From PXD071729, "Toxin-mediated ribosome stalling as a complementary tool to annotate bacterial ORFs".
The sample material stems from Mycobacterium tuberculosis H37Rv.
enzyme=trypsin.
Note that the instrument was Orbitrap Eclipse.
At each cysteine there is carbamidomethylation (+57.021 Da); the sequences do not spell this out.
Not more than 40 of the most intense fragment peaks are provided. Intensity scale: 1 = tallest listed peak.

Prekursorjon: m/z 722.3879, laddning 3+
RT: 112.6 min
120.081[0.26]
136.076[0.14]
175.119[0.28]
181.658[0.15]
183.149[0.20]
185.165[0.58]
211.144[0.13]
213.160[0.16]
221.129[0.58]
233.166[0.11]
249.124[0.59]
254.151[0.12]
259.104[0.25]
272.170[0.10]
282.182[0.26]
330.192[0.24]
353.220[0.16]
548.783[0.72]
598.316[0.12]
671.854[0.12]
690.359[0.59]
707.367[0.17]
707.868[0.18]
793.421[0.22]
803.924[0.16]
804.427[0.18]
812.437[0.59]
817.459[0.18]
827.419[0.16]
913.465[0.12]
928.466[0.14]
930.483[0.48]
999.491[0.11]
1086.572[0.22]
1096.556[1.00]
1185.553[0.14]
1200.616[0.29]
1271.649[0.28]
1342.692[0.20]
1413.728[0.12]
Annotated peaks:
F immonium: 120.081
y1: 175.119
internal PL-CO: 183.149
a2: 185.165
internal PL: 211.144
b2: 213.160
internal TF-CO: 221.129
internal TF: 249.124
internal SNG: 259.104
y2: 272.170
b3-H2O: 282.182
internal APLA: 353.220
y13^2: 671.854
y14^2: 707.367
y14^2+i: 707.868
y7: 793.421
y16-NH3^2: 803.924
y16-NH3^2+i: 804.427
y16^2: 812.437
y8: 930.483
y10: 1086.572
y11: 1200.616
y12: 1271.649
y13: 1342.692
y14: 1413.728
What it could be:
  VISNGAPLAAANGVHTFATTPR	0.99
Molecular formula: C95H153N29O29; Precursor mass error: +1.4 ppm; Bonds covered: 11 of 21; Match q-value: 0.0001; Protein: Aminopeptidase N (pepN, L7N655); Residues: 163-184